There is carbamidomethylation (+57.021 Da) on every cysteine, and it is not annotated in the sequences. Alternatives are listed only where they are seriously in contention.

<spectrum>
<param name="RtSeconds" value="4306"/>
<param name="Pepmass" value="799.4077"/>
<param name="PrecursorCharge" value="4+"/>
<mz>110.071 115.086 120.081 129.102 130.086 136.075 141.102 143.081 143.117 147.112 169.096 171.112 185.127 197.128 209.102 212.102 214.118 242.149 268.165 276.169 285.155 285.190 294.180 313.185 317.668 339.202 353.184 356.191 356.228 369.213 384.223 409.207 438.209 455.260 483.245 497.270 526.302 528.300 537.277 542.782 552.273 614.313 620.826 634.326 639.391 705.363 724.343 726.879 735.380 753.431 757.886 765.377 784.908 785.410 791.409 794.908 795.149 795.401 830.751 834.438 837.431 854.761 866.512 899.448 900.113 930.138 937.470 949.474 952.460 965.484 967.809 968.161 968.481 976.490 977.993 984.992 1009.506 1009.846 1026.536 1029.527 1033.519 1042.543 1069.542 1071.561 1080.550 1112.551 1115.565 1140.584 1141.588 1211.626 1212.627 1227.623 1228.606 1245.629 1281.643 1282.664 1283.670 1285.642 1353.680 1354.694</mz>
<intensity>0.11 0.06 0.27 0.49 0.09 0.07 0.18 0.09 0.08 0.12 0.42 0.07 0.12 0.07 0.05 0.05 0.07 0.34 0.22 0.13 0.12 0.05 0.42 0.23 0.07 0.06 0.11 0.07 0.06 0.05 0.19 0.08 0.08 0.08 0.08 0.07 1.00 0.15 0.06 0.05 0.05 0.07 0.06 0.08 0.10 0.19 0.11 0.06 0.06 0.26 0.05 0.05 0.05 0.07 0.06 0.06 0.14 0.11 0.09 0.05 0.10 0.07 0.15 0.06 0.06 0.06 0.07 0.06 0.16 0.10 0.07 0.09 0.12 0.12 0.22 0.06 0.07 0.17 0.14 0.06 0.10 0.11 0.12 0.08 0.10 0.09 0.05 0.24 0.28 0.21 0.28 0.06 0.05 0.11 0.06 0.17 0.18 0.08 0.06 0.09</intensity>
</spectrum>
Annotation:
y1 +K 147.11
y2 +F 294.18
y3 +D 409.21
y6 +SLD 724.34
y7 +L 837.43
y8 +D 952.46
y9 +K 1080.55
y10 +F 1227.62
y10²⁺ 614.31
y17²⁺ 949.47
y18²⁺ +G 977.99
y20²⁺ +FK 1115.57
y22²⁺ +PY 1245.63
y22³⁺ 830.75
y24³⁺ +HA 900.11
y26³⁺ +TQ 976.49
y27³⁺ +V 1009.51
b2 +PA 169.10
b3 +V 268.17
b4 +T 369.21
b5 +Q 497.27
b6 +H 634.33
b6²⁺ 317.67
b7 +A 705.36
b7²⁺ 353.18
b9 +PY 965.48
b9²⁺ 483.25
b10 +F 1112.55
b11²⁺ +K 620.83
b14²⁺ +GTA 735.38
b15²⁺ +V 784.91
b16²⁺ +V 834.44
b27³⁺ 967.81
y1-H2O 129.10
y1-NH3 130.09
y2-H2O 276.17
y19-NH3²⁺ 1033.52
a2 141.10
precursor-H2O⁴⁺ 794.91
precursor-NH3⁴⁺ 795.15
int(VVN) 313.19
int(AVVN) 384.22
int(TQHA) 438.21
H immonium 110.07
F immonium 120.08
Y immonium 136.08
b15²⁺+i 785.41
precursor-NH3⁴⁺+i 795.40
y27³⁺+i 1009.85
Proposed sequence: PAVTQHAPYFKGTAVVNGEFKDLSLDDFK
Reliability: 99%
Also possible: none found
Modified residues: none | Calculated mass: 3193.6084 Da | Explained intensity: 50% | Taxon: Homo sapiens | Neutral mass: 3193.602 Da

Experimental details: In terms of species, the sample is from Homo sapiens. Frag. method: HCD.